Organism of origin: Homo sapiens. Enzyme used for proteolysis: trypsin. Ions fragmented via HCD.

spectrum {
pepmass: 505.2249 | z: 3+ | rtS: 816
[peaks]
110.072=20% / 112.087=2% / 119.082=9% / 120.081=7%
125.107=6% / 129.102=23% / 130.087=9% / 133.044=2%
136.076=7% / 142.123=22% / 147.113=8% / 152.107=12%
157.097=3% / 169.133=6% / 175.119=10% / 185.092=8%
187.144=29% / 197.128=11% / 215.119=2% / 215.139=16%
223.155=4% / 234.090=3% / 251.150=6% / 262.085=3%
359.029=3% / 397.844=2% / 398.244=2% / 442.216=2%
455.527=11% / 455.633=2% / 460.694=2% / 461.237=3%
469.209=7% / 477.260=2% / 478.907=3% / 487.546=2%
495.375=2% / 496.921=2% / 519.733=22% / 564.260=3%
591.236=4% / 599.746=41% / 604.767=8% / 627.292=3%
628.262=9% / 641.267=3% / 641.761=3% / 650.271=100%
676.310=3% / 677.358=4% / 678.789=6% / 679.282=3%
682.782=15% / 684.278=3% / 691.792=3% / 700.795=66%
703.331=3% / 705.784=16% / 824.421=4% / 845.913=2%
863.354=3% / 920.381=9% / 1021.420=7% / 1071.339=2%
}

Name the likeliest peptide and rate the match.
LTTC[Carbamidomethyl]TGC[Carbamidomethyl]RTQC[Carbamidomethyl]R, 90%

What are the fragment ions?
y1 at 175.119; y4 at 564.260; y7++ at 469.209; y8++ at 519.733; y9++ at 599.746; y10++ at 650.271; y11++ at 700.795; b2 at 215.139; y5-NH3 at 703.331; y6-NH3 at 863.354; y7-NH3 at 920.381; y7-NH3++ at 460.694; y9-NH3++ at 591.236; y10-H2O++ at 641.267; y10-NH3++ at 641.761; y11-H2O++ at 691.792; b2-H2O at 197.128; a2 at 187.144; int(TC[Carbamidomethyl]-CO) at 234.090; int(TC[Carbamidomethyl]) at 262.085; imm(R-NH3) at 112.087; imm(C(cam)) at 133.044

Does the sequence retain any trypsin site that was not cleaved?
After R8; 1 in total.